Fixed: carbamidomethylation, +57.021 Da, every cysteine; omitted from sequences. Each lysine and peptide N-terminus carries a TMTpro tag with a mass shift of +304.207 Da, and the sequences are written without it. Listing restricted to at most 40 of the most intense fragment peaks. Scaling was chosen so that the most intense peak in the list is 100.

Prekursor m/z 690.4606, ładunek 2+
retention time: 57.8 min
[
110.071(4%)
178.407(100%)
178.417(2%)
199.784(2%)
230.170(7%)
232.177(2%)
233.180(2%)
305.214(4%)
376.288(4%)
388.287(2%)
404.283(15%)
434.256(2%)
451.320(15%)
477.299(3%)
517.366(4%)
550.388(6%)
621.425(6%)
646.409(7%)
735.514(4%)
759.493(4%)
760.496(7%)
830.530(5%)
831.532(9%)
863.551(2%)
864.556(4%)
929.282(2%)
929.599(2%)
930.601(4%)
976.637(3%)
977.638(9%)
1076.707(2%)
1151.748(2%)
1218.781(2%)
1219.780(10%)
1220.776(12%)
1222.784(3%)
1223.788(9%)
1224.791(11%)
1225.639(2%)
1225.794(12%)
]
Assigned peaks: 451.32 -> y1 | 404.28 -> b1 | 646.41 -> b3 | 621.43 -> y3 | 550.39 -> y2 | 830.53 -> b5 | 517.37 -> b2 | 759.49 -> b4 | 376.29 -> a1 | 305.21 -> tag ion | 976.64 -> y6 | 863.55 -> y5 | 929.60 -> b6
Best hit: VIELAVK
Confidence in the match: very high, 99%
Modified residues: only the fixed ones
Molecular formula: C52[13C]14H116N10[15N]4O16
Precursor error: +1.6 ppm
Share of listed intensity explained: 25%
Bond coverage: 6 of 6
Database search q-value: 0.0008
Source protein: Oxidoreductase NAD-binding domain-containing protein 1 (OXNAD1, Q96HP4)
Position in protein: 125-131
Taxon: Homo sapiens
Residues the ladder does not order: none

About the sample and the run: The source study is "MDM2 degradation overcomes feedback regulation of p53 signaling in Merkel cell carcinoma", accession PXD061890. Species sampled: Homo sapiens. The protease here was trypsin. Peptides were fragmented with HCD and the spectra were recorded on Orbitrap Fusion Lumos.